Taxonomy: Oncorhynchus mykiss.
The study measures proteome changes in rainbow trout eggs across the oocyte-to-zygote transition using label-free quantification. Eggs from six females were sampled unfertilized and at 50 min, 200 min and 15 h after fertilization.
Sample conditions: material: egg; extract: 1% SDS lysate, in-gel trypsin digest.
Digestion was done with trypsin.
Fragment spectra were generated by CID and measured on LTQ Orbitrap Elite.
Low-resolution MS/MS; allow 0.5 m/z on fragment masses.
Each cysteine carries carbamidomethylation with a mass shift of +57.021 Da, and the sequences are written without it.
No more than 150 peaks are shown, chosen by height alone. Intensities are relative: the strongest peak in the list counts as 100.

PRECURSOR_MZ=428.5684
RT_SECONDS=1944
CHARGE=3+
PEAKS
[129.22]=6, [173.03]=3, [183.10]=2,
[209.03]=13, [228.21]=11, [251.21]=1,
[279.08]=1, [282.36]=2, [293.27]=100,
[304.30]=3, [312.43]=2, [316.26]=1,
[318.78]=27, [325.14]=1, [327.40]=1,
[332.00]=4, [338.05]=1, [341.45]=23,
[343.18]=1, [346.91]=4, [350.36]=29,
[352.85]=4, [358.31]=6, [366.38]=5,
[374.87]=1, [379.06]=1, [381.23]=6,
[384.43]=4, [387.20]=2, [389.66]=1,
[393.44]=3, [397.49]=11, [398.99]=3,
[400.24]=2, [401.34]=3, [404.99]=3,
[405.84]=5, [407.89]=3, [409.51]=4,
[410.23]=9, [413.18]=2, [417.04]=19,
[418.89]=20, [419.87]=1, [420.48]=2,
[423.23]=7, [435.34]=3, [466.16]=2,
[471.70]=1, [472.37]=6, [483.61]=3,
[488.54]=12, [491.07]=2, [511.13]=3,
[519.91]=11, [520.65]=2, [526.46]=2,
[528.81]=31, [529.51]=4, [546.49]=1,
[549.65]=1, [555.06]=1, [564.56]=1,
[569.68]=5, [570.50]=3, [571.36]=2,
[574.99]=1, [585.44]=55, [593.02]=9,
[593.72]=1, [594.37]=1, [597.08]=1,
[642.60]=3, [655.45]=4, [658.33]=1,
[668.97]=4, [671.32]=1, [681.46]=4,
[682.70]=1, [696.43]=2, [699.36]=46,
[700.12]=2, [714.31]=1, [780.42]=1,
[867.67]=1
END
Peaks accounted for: y2+ 304.30, y3+ 417.04, y3++ 209.03, y4+ 488.54, y5+ 585.44, y5++ 293.27, y7++ 401.34, y10++ 528.81, y11++ 593.02, b2+ 228.21, b7+ 699.36, b7++ 350.36, b8++ 398.99, b10++ 491.07, y10-H2O++ 519.91, b7-H2O++ 341.45
Peptide: VKPSASEPAIER
Confidence in the match: fairly confident
Mods: none
Formula: C55H94N16O19
Calculated mass: 1282.6881 Da
Mass error: -3.7 ppm
Matched intensity: 62%
Cleavages seen: 7 of 11
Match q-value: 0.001
Specificity: one end was not made by the enzyme
Residues the ladder does not order: P3-A5, S6-E7, E11-R12